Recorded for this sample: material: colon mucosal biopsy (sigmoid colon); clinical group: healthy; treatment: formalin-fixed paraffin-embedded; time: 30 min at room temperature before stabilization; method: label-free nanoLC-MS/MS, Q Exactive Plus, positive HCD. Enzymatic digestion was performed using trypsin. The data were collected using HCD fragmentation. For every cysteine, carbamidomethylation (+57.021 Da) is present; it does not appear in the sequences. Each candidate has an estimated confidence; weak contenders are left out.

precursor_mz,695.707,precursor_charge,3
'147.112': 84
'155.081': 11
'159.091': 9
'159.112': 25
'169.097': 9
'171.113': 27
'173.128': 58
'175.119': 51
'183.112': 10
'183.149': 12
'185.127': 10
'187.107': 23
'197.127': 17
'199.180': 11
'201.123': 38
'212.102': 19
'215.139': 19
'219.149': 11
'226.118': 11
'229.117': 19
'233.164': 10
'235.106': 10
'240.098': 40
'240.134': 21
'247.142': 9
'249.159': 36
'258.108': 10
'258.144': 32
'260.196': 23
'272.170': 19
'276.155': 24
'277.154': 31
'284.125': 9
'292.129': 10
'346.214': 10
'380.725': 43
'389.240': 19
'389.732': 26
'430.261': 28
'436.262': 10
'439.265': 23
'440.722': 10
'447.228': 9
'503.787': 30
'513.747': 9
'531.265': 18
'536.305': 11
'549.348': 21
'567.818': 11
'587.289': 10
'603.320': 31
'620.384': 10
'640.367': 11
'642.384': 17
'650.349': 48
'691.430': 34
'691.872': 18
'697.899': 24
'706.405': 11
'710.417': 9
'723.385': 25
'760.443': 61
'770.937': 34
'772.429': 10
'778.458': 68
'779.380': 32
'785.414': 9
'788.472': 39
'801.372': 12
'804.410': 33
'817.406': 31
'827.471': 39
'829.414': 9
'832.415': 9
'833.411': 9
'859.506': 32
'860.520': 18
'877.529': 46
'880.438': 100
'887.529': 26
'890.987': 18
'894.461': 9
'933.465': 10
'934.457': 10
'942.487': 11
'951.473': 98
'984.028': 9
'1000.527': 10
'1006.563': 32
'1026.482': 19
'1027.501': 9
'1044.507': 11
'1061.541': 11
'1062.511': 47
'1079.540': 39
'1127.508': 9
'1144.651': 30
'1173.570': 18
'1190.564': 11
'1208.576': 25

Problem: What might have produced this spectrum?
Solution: KAHVLAASVEQATENFLEK, 90%

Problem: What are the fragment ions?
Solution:
147.112,y_1
276.155,y_2
389.240,y_3
536.305,y_4
650.349,y_5
779.380,y_6
880.438,y_7
440.722,y_7^2
951.473,y_8
1079.540,y_9
1208.576,y_10
436.262,b_4
549.348,b_5
620.384,b_6
691.430,b_7
346.214,b_7^2
778.458,b_8
389.732,b_8^2
877.529,b_9
439.265,b_9^2
1006.563,b_10
503.787,b_10^2
567.818,b_11^2
258.144,y_2-H2O
933.465,y_8-H2O
934.457,y_8-NH3
1061.541,y_9-H2O
1062.511,y_9-NH3
531.265,y_9-H2O^2
1190.564,y_10-H2O
183.112,b_2-NH3
760.443,b_8-H2O
380.725,b_8-H2O^2
859.506,b_9-H2O
430.261,b_9-H2O^2
159.112,int(SV-CO)
169.097,int(SV-H2O)
185.127,int(LA)
187.107,int(SV)
201.123,int(VE-CO)
229.117,int(VE)
240.098,int(EQ-H2O)
258.108,int(EQ)

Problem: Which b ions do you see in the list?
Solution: b4, b5, b6, b7, b8, b9, b10 and b11.